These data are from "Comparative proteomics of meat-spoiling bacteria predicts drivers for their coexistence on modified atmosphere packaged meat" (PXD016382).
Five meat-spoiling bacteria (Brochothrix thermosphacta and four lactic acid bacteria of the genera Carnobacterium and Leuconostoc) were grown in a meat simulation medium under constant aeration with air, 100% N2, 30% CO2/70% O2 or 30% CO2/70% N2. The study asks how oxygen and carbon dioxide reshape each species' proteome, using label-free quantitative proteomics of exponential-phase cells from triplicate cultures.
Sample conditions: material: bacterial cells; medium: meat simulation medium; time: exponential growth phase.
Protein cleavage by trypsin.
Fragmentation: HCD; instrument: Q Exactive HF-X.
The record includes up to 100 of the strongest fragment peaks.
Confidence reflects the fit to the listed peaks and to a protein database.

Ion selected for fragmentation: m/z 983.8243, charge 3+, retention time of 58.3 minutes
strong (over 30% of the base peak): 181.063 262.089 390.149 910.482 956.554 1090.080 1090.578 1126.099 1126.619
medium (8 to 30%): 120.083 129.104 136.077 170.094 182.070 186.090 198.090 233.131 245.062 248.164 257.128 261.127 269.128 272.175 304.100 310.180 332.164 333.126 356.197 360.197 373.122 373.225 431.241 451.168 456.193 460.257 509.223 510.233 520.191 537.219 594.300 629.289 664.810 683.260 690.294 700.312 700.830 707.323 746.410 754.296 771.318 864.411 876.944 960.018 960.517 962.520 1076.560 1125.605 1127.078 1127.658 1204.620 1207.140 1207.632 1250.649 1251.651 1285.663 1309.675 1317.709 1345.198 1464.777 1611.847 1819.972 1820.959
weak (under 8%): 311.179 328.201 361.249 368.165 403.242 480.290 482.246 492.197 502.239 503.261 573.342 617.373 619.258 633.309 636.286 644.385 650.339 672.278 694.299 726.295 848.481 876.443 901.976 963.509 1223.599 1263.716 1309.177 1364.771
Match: NM[Oxidation]AGFYAPYVPGWDTHGLPIEQQLTK (very high)
Modified residues: oxidation on M2 | Error: +11.6 ppm | Intensity explained: 57% | Bonds covered: 15 of 25 | Neutral mass: 2948.451 Da
Peak identities:
120.08 imm(F)
129.10 y1-H2O
136.08 imm(Y)
198.09 b2-CH4SO
245.06 b2-NH3
248.16 y2
262.09 b2
269.13 b3-CH4SO
332.16 YAP internal
333.13 b3
360.20 PYV internal
361.25 y3
368.17 GFY internal
373.12 b4-NH3
390.15 b4
456.19 PGWD internal
509.22 a5
520.19 b5-NH3
537.22 b5
617.37 y5
636.29 b6-CH4SO
683.26 b6-NH3
694.30 PGWDTH internal
707.32 b7-CH4SO
746.41 y6
754.30 b7-NH3
771.32 b7
901.98 y16-NH3²⁺
910.48 y16²⁺
956.55 y8
960.02 y17²⁺
960.52 y17²⁺ M+1
1090.08 y19²⁺
1090.58 y19²⁺ M+1
1125.61 y20²⁺
1126.10 y20²⁺ M+1
1207.14 y21²⁺
1207.63 y21²⁺ M+1
1263.72 y11
1309.18 y23²⁺
1309.68 y23²⁺ M+1
1364.77 y12
1819.97 y16
Another precursor seems to contribute: ANAVFFIQNNGFAISTPR (2+), giving b2 186.09, b3 257.13, y2 272.18, b4 356.20, y3 373.23, y4 460.26, y5 573.34, y6 644.39, b6 650.34, y9 962.52, y10 1076.56, y11 1204.62, y12 1317.71, y13 1464.78, y14 1611.85